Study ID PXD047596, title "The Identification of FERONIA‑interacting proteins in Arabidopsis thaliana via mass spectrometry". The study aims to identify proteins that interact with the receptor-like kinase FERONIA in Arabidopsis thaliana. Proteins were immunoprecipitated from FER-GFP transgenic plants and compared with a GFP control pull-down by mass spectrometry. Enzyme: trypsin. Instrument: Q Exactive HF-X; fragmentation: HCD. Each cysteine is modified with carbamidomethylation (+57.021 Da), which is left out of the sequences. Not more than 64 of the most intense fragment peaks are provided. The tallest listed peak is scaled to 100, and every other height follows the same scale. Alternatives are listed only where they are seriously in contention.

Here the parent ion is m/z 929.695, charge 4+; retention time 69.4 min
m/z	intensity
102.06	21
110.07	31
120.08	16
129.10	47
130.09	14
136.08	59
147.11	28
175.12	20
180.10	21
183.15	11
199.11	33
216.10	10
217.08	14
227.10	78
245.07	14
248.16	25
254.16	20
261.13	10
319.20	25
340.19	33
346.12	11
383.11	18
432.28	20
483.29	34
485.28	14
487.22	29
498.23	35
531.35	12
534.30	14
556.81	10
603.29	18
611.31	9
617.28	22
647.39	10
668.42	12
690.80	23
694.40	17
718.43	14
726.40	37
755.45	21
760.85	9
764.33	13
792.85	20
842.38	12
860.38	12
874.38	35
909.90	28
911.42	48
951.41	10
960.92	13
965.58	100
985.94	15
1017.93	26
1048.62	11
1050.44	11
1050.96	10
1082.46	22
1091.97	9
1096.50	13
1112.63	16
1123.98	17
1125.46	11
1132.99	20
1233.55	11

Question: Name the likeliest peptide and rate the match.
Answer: RPEDIGAGDQGHM[Oxidation]FGYATDETPELM[Oxidation]PLSHVLATK, 90%

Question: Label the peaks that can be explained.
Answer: y(1) 147.11 | y(2) 248.16 | y(3) 319.20 | y(4) 432.28 | y(5) 531.35 | y(7) 755.45 | y(9) 965.58 | y(9) 2+ 483.29 | y(10) 2+ 556.81 | y(13) 2+ 726.40 | b(2) 254.16 | b(4) 498.23 | b(5) 611.31 | b(9) 911.42 | b(11) 1096.50 | b(12) 1233.55 | b(12) 2+ 617.28 | b(13) 2+ 690.80 | b(14) 2+ 764.33 | b(15) 2+ 792.85 | b(16) 2+ 874.38 | b(17) 2+ 909.90 | b(19) 2+ 1017.93 | b(20) 2+ 1082.46 | b(21) 2+ 1132.99 | y(1)-H2O 129.10 | y(1)-NH3 130.09 | y(10)-CH4SO 1048.62 | y(13)-CH4SO 2+ 694.40 | b(18)-H2O 2+ 951.41 | b(21)-H2O 2+ 1123.98 | internal TP 199.11 | internal TD 217.08 | internal PE 227.10 | internal ED 245.07 | internal LM[Oxidation] 261.13 | internal PEL 340.19 | internal TDE 346.12 | internal PELM[Oxidation] 487.22 | internal PLSHV 534.30 | internal PLSHVL 647.39 | immonium E 102.06 | immonium H 110.07 | immonium F 120.08 | immonium Y 136.08